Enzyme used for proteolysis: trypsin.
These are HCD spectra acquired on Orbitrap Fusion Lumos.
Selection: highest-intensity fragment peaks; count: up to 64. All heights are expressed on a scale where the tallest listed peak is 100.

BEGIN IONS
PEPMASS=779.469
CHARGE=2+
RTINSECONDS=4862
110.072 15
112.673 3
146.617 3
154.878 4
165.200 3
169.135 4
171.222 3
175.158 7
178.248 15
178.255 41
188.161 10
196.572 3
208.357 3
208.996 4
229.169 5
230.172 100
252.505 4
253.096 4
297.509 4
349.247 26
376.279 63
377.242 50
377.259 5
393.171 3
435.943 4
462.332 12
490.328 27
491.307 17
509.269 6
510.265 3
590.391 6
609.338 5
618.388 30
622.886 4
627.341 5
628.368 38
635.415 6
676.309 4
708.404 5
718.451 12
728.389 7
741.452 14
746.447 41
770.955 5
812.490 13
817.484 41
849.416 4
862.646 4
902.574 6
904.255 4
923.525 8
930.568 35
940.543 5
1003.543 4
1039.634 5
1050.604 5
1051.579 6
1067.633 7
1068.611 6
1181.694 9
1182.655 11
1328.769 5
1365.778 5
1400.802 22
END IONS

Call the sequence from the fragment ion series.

The precursor's neutral mass is 1556.923 Da, given m/z 779.469 and charge 2+.

y series read C-terminus first; origin at water plus a proton (19.018):
y1 376.279: +357.261 = K(+229.16)
y2 491.307: +115.028 = D
y3 628.368: +137.061 = H
y4 741.452: +113.084 = L/I
y5 812.490: +71.038 = A
y6 940.543: +128.053 = Q
y7 1068.611: +128.068 = Q
y8 1181.694: +113.083 = L/I
MH+ - last y ion: 376.24 = F with the terminal +229.16

From a start of one proton (1.007), the b ions read from the N-terminal end:
b1 377.242: +376.235 = F with the terminal +229.16
b2 490.328: +113.086 = L/I
b3 618.388: +128.060 = Q
b4 746.447: +128.059 = Q
b5 817.484: +71.037 = A
b6 930.568: +113.084 = L/I
b7 1067.633: +137.065 = H
b8 1182.655: +115.022 = D
Remainder from the last b ion to MH+ minus water: 357.27 = K(+229.16)

The assignment is (+229.16)-FIQQALHDK(+229.16), and calculation gives its mass as 1556.908 Da. These steps cannot tell L from I.

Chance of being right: 99%
Ion assignments: cleaved tag (230.172) | y1 (376.279) | b1 (377.242) | b5 (817.484) | b4 (746.447) | y3 (628.368) | b6 (930.568) | b3 (618.388) | b2 (490.328) | a1 (349.247) | y2 (491.307) | H immonium (110.072) | y4 (741.452) | y5 (812.490) | a4 (718.451) | a2 (462.332) | b8 (1182.655) | y8 (1181.694) | y6-NH3 (923.525) | b7 (1067.633) | a6 (902.574) | y7-NH3 (1051.579) | a3 (590.391) | y7 (1068.611) | y6 (940.543) | a7 (1039.634) | precursor-NH3++ (770.955) | b7-NH3 (1050.604) | internal HD (253.096)